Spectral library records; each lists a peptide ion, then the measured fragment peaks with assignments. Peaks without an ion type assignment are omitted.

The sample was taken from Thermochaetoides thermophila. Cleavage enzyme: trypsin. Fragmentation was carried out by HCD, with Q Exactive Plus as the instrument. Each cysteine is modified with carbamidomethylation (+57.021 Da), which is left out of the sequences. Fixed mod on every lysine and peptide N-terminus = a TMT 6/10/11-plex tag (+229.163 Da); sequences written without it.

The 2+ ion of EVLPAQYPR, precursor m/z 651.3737
Peak: 571.364, Intensity: 1000 b3
Peak: 731.383, Intensity: 751 y6
Peak: 867.513, Intensity: 619 b6
Peak: 255.145, Intensity: 551 y2-NH3
Peak: 359.212, Intensity: 509 b1
Peak: 458.280, Intensity: 507 b2
Peak: 943.535, Intensity: 466 y8
Peak: 230.170, Intensity: 439 cleaved tag
Peak: 844.466, Intensity: 355 y7
Peak: 739.454, Intensity: 338 b5
Peak: 272.171, Intensity: 323 y2
Peak: 136.075, Intensity: 312 Imm-Y
Peak: 1030.576, Intensity: 274 b7
Peak: 331.217, Intensity: 183 a1
Peak: 297.155, Intensity: 167 PAQ internal
Peak: 418.208, Intensity: 144 y3-NH3
Peak: 175.119, Intensity: 136 y1
Peak: 430.285, Intensity: 134 a2
Peak: 839.519, Intensity: 112 a6
Peak: 460.219, Intensity: 86 PAQY internal
Peak: 1002.585, Intensity: 75 a7
Peak: 642.862, Intensity: 73 p-NH3++
Peak: 543.370, Intensity: 69 a3
Peak: 642.366, Intensity: 65 p-H2O++
Peak: 112.087, Intensity: 57 Imm-R-NH3
Peak: 435.233, Intensity: 52 y3
Peak: 158.092, Intensity: 49 y1-NH3
Peak: 668.416, Intensity: 48 b4
Est. probability: 0.99

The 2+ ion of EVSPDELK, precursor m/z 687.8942
Peak: 230.170, Intensity: 1000 cleaved tag
Peak: 830.481, Intensity: 891 y5
Peak: 376.275, Intensity: 777 y1
Peak: 359.212, Intensity: 769 b1
Peak: 917.513, Intensity: 742 y6
Peak: 757.391, Intensity: 606 b5
Peak: 545.312, Intensity: 581 b3
Peak: 618.401, Intensity: 578 y3
Peak: 458.279, Intensity: 503 b2
Peak: 1016.581, Intensity: 430 y7
Peak: 886.433, Intensity: 379 b6
Peak: 489.359, Intensity: 308 y2
Peak: 678.887, Intensity: 285 p-H2O++
Peak: 999.518, Intensity: 222 b7
Peak: 331.217, Intensity: 220 a1
Peak: 430.285, Intensity: 156 a2
Peak: 733.427, Intensity: 104 y4
Peak: 517.317, Intensity: 67 a3
Est. probability: 0.99

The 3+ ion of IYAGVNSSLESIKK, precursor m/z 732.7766
Peak: 230.170, Intensity: 1000 cleaved tag
Peak: 927.540, Intensity: 769 y13++
Peak: 343.253, Intensity: 551 b1
Peak: 727.105, Intensity: 479 p-NH3+++
Peak: 376.275, Intensity: 419 y1
Peak: 846.007, Intensity: 335 y12++
Peak: 726.771, Intensity: 303 p-H2O+++
Peak: 810.490, Intensity: 293 y11++
Peak: 315.258, Intensity: 287 a1
Peak: 467.328, Intensity: 277 y4++
Peak: 933.647, Intensity: 273 y4
Peak: 634.376, Intensity: 250 b4
Peak: 577.354, Intensity: 220 b3
Peak: 506.316, Intensity: 198 b2
Peak: 1062.689, Intensity: 176 y5
Peak: 847.486, Intensity: 157 b6
Peak: 911.029, Intensity: 133 b13++
Peak: 675.421, Intensity: 101 y8++
Peak: 136.075, Intensity: 97 Imm-Y
Peak: 1003.537, Intensity: 89 b8-H2O
Peak: 919.027, Intensity: 88 y13-NH3++
Peak: 423.810, Intensity: 85 y3++
Peak: 1263.677, Intensity: 84 b10
Peak: 1463.879, Intensity: 84 y9
Peak: 531.849, Intensity: 82 y5++
Peak: 934.523, Intensity: 79 b7
Peak: 846.618, Intensity: 73 y3
Peak: 588.392, Intensity: 70 y6++
Peak: 631.909, Intensity: 68 y7++
Peak: 1175.775, Intensity: 61 y6
Peak: 1134.638, Intensity: 57 b9
Peak: 1349.845, Intensity: 56 y8
Peak: 478.324, Intensity: 52 a2
Peak: 367.271, Intensity: 47 y2++
Est. probability: 0.99